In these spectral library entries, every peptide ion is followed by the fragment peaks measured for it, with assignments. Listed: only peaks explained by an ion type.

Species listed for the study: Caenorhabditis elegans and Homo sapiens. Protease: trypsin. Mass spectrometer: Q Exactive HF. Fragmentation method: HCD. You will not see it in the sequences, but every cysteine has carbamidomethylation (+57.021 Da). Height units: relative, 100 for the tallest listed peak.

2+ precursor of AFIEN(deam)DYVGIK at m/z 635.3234
<peaks>
Masse 102.056, Int. 11.9 immonium E
Masse 120.081, Int. 100.0 immonium F
Masse 129.102, Int. 34.2 y(1)-H2O
Masse 130.087, Int. 21.0 y(1)-NH3
Masse 136.076, Int. 50.9 immonium Y
Masse 147.113, Int. 46.5 y(1)
Masse 191.118, Int. 66.1 a(2)
Masse 215.139, Int. 13.6 internal IE-CO
Masse 219.113, Int. 42.6 b(2)
Masse 233.165, Int. 13.5 internal FI-CO
Masse 243.133, Int. 5.9 internal IE
Masse 260.197, Int. 14.8 y(2)
Masse 261.157, Int. 6.9 internal FI
Masse 317.218, Int. 19.0 y(3)
Masse 394.123, Int. 5.5 internal N(deam)DY
Masse 416.288, Int. 6.9 y(4)
Masse 579.356, Int. 7.3 y(5)
Masse 694.376, Int. 6.1 y(6)
Masse 809.406, Int. 16.5 y(7)
Masse 920.429, Int. 5.7 y(8)-H2O
Masse 938.447, Int. 17.4 y(8)
Masse 1051.536, Int. 9.1 y(9)
</peaks>
Confidence in the match: 99%

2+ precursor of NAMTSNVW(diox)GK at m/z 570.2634
<peaks>
Masse 84.081, Int. 25.4 immonium K-NH3
Masse 87.056, Int. 26.3 a(1)
Masse 104.053, Int. 39.7 immonium M
Masse 129.103, Int. 48.7 y(1)-H2O
Masse 130.087, Int. 24.6 y(1)-NH3
Masse 147.113, Int. 54.4 y(1)
Masse 158.092, Int. 100.0 a(2)
Masse 186.088, Int. 64.3 b(2)
Masse 186.124, Int. 15.9 y(2)-H2O
Masse 187.108, Int. 6.5 y(2)-NH3
Masse 204.134, Int. 47.4 y(2)
Masse 300.100, Int. 8.8 b(3)-NH3
Masse 301.151, Int. 6.8 internal SNV
Masse 303.130, Int. 12.2 internal TSN
Masse 317.127, Int. 17.3 b(3)
Masse 404.194, Int. 19.0 y(3)-H2O
Masse 422.203, Int. 12.8 y(3)
Masse 823.392, Int. 7.3 y(7)
</peaks>
Confidence in the match: 90%